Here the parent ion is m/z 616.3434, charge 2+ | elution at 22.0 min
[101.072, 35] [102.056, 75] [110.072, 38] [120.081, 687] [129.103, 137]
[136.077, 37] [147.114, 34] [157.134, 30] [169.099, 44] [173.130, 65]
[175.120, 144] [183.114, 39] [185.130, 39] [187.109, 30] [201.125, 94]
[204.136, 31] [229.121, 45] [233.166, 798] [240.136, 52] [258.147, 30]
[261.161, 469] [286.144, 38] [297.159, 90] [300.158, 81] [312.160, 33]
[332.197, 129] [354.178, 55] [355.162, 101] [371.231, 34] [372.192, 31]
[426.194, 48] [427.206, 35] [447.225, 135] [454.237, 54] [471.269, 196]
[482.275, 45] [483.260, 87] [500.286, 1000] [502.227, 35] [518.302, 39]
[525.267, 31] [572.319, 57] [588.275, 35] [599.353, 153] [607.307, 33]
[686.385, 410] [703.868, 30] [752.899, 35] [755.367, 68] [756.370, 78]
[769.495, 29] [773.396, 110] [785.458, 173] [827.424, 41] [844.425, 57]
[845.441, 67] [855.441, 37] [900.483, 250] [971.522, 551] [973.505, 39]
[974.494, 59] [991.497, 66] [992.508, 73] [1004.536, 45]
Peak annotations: 147.114 [y1 +K], 500.286 [y5], 599.353 [y6 +V], 686.385 [y7 +S], 785.458 [y8 +V], 261.161 [b2 +FL], 332.197 [b3 +A], 447.225 [b4 +D], 900.483 [b9], 971.522 [b10 +A], 129.103 [y1-H2O], 483.260 [y5-NH3], 233.166 [a2], 157.134 [internal-LA-CO], 169.099 [internal-PA], 185.130 [internal-LA], 187.109 [internal-VS], 240.136 [internal-PAA], 300.158 [internal-LAD], 354.178 [internal-PAAN], 120.081 [immonium F]
Peptide call: FLADVSVPAANK
Assignment confidence: 0.99
Mods: none | Theoretical neutral mass: 1230.6608 Da | Precursor mass error: +9.3 ppm | Source protein: ParE toxin of type II toxin-antitoxin system, parDE (DEACI_1998, A0A8S0X665) | Protein positions: 26-37 | Precursor neutral mass: 1230.672 Da | Residues the ladder does not order: F1-L2, P8-A9
Further peaks fit a co-eluting peptide: LSEPAQEVFASNTPAQR (3+, m/z 615.64): 175.120 [y1], 201.125 [b2], 471.269 [y4], 572.319 [y5], 773.396 [y7], 844.425 [y8], 991.497 [y9]

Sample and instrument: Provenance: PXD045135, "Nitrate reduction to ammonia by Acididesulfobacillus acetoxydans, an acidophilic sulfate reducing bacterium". Organism: Acididesulfobacillus acetoxydans. The sample: strain: DSM 29876; material: cells; medium: anoxic basal medium with glycerol and yeast extract; time: mid-exponential phase; treatment: nitrate as electron acceptor (20 mM nitrate). Cleavage enzyme: trypsin. The instrument was Orbitrap Exploris 480, and the fragmentation method was HCD.